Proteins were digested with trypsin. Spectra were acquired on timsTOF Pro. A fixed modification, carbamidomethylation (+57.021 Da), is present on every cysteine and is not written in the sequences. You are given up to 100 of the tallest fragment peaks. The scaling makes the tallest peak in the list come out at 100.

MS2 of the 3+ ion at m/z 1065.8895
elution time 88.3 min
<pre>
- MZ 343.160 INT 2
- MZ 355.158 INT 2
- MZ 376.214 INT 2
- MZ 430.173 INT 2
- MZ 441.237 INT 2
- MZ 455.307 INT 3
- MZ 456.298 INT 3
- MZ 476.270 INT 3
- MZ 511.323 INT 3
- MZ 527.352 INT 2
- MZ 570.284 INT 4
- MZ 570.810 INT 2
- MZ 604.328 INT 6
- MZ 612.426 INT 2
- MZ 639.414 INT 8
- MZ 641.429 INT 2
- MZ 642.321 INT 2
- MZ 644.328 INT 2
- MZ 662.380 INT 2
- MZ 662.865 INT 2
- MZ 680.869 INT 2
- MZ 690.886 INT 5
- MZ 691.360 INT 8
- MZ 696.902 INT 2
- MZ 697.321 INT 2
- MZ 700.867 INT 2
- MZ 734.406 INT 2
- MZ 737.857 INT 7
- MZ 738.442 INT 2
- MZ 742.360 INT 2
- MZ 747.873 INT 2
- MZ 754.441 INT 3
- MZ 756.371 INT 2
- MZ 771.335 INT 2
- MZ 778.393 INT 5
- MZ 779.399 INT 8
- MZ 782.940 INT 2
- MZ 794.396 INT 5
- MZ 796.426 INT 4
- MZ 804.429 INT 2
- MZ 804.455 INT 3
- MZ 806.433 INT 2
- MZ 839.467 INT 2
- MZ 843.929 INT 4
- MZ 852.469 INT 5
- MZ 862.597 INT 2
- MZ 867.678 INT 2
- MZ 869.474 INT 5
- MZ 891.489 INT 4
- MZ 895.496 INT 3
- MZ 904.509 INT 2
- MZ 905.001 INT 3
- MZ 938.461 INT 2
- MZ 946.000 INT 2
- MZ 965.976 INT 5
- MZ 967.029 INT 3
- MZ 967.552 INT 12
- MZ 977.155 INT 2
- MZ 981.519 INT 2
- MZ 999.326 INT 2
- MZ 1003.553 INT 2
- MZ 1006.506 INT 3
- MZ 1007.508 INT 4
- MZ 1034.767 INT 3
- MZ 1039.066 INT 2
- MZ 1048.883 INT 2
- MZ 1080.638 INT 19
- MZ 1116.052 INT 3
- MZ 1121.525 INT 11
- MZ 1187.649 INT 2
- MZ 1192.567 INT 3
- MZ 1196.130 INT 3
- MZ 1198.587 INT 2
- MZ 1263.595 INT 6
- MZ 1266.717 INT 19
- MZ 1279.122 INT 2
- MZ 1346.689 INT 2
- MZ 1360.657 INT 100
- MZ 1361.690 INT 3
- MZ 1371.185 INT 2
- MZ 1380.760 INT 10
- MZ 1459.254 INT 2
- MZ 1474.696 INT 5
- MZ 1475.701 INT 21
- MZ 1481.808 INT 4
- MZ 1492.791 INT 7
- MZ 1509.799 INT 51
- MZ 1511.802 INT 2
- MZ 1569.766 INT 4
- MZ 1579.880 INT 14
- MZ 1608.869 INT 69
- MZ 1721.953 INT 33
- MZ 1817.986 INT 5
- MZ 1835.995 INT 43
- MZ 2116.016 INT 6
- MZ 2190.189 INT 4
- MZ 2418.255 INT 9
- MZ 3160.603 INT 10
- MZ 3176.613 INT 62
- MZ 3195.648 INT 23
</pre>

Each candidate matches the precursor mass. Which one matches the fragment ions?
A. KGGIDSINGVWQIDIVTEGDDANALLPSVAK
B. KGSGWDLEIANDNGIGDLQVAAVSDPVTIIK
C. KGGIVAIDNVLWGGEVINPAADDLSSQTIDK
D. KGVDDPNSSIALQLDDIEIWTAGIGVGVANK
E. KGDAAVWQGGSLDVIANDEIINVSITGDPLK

Answer: C, KGGIVAIDNVLWGGEVINPAADDLSSQTIDK. How many b and y ions does each candidate match? 0 for A, 2 for B, 30 for C, 0 for D and 0 for E.

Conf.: confident, 99%
Annotation: 476.270 [y4]; 604.328 [y5]; 691.360 [y6]; 778.393 [y7]; 1006.506 [y9]; 1121.525 [y10]; 1192.567 [y11]; 1263.595 [y12]; 1360.657 [y13]; 1474.696 [y14]; 737.857 [y14^2]; 794.396 [y15^2]; 843.929 [y16^2]; 2116.016 [y20]; 1279.122 [y24^2]; 1371.185 [y26^2]; 639.414 [b7]; 754.441 [b8]; 967.552 [b10]; 1080.638 [b11]; 1266.717 [b12]; 662.380 [b13^2]; 1380.760 [b14]; 690.886 [b14^2]; 1509.799 [b15]; 1608.869 [b16]; 1721.953 [b17]; 1835.995 [b18]; 967.029 [b19^2]; 2418.255 [b24]; 1569.766 [y15-H2O]; 796.426 [b16-NH3^2]; 852.469 [b17-H2O^2]; 1817.986 [b18-H2O]; 1459.254 [b29-NH3^2]; 1481.808 [a15]; 3195.648 [parent]; 343.160 [internal-IDN]; 355.158 [internal-PAAD]; 430.173 [internal-WGGE]